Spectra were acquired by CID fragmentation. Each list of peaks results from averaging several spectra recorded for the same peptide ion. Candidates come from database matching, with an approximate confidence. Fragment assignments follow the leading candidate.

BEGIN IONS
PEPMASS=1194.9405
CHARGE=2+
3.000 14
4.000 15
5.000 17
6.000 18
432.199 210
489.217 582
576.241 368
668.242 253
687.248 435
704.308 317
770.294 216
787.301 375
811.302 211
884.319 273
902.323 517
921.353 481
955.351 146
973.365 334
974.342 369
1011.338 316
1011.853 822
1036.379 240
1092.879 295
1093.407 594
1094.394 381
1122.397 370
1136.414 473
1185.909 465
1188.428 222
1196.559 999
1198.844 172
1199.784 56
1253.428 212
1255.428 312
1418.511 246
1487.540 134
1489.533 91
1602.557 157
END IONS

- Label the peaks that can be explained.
  432.20  y3 +PC(+57.02)R
489.22  y4 +G
576.24  y5 +S
704.31  y6 +Q
921.35  y8 +GC(+57.02)
1036.38  y9 +D
1093.41  y10 +G
1253.43  y11 +C(+57.02)
1487.54  y13 +AY
1602.56  y14 +D
1011.34  y18^2
1092.88  y19^2 +Y
787.30  b7
902.32  b8 +D
973.37  b9 +A
1136.41  b10 +Y
668.24  b6-H2O
884.32  b8-H2O
955.35  b9-H2O
1185.91  p-H2O^2
1094.39  y10+i

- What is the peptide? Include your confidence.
  FGYC(+57.02)GTTDAYC(+57.02)GDGC(+57.02)QSGPC(+57.02)R (confident)

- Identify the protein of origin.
  Endochitinase A (CHIA, P29022), residues 39 to 59.

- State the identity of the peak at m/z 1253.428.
  m/z 1253.428 is labelled y11, which refers to the last 11 residues (CGDGCQSGPCR), charge 1+.

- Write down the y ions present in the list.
  y3, y4, y5, y6, y8, y9, y10, y11, y13, y14, y18 and y19.

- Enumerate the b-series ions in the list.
  b7, b8, b9 and b10.